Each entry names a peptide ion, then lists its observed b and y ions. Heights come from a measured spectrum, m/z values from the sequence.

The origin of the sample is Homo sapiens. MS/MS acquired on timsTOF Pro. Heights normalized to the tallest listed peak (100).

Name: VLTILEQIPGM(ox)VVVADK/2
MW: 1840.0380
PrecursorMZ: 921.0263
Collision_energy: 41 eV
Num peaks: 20
213.160 17 b(2)
314.207 34 b(3)
333.177 20 y(3)
427.292 44 b(4)
432.245 47 y(4)
531.314 19 y(5)
540.376 19 b(5)
630.382 16 y(6)
669.418 19 b(6)
777.417 17 y(7)
797.477 40 b(7)
834.439 19 y(8)
910.561 35 b(8)
931.492 100 y(9)
1044.576 20 y(10)
1064.635 13 b(10)
1172.634 20 y(11)
1211.670 8 b(11)
1301.677 4 y(12)
1414.761 18 y(13)

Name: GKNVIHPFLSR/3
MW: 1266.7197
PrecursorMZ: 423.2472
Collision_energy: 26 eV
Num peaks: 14
186.124 56 b(2)
262.151 49 y(2)
300.167 100 b(3)
310.182 44 y(5) 2+
375.235 59 y(3)
484.787 46 y(8) 2+
512.319 47 b(5)
522.303 88 y(4)
605.856 41 y(10) 2+
619.356 61 y(5)
649.378 49 b(6)
756.415 9 y(6)
869.499 8 y(7)
968.568 50 y(8)

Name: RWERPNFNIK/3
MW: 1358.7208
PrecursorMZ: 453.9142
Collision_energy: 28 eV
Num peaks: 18
260.197 16 y(2)
314.669 38 b(4) 2+
343.188 25 b(2)
363.196 3 b(5) 2+
420.217 34 b(6) 2+
472.230 28 b(3)
493.751 47 b(7) 2+
521.308 14 y(4)
550.773 100 b(8) 2+
602.317 23 y(9) 2+
607.315 24 b(9) 2+
628.331 8 b(4)
635.351 10 y(5)
725.384 9 b(5)
732.404 7 y(6)
839.427 16 b(6)
986.495 23 b(7)
1100.538 7 b(8)

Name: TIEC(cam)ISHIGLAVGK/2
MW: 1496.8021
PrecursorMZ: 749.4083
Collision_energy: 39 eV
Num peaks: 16
215.139 79 b(2)
303.203 96 y(3)
374.240 99 y(4)
504.212 70 b(4)
544.345 91 y(6)
657.429 89 y(7)
704.328 100 b(6)
794.488 63 y(8)
841.387 76 b(7)
881.520 61 y(9)
954.471 34 b(8)
994.604 33 y(10)
1124.577 56 b(10)
1195.614 31 b(11)
1283.678 19 y(12)
1294.682 31 b(12)